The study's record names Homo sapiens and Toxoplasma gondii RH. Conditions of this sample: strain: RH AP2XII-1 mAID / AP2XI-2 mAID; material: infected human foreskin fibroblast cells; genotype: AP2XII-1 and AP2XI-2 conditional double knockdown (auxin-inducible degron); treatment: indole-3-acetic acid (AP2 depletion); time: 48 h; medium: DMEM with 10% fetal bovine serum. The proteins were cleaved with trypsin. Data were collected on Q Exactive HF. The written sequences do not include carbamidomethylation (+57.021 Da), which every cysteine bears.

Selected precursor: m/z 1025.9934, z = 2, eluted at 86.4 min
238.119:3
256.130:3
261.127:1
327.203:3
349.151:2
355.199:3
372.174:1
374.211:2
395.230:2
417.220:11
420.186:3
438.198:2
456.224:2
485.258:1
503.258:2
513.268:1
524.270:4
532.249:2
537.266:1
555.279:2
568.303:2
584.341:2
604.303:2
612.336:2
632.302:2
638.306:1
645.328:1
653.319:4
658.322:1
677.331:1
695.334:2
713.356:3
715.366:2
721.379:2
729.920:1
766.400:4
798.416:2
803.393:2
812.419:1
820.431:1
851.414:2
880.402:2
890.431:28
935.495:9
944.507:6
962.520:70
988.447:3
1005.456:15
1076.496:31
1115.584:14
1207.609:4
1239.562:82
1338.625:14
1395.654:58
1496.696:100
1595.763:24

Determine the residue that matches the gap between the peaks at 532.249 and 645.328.
Gap 113.079: leucine or isoleucine (L/I), residue mass 113.084.

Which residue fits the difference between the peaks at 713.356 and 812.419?
It works out to 99.063, which fits valine (V) (residue mass 99.068).

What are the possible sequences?
- EAPSAVTGVYADSSALDAGGGR (99%)

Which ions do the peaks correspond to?
238.119 is internal APS-H2O; 256.130 is internal APS; 355.199 is internal PSAV; 417.220 is y5; 438.198 is b5-H2O; 513.268 is internal PSAVTG; 532.249 is y6; 537.266 is b6-H2O; 555.279 is b6; 638.306 is b7-H2O; 645.328 is y7; 695.334 is b8-H2O; 713.356 is b8; 803.393 is y9; 812.419 is b9; 890.431 is y10; 988.447 is y11-NH3; 1005.456 is y11; 1076.496 is y12; 1239.562 is y13; 1338.625 is y14; 1395.654 is y15; 1496.696 is y16; 1595.763 is y17

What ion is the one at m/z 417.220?
The signal at m/z 417.220 corresponds to y5, namely the last 5 residues (AGGGR), charge 1+.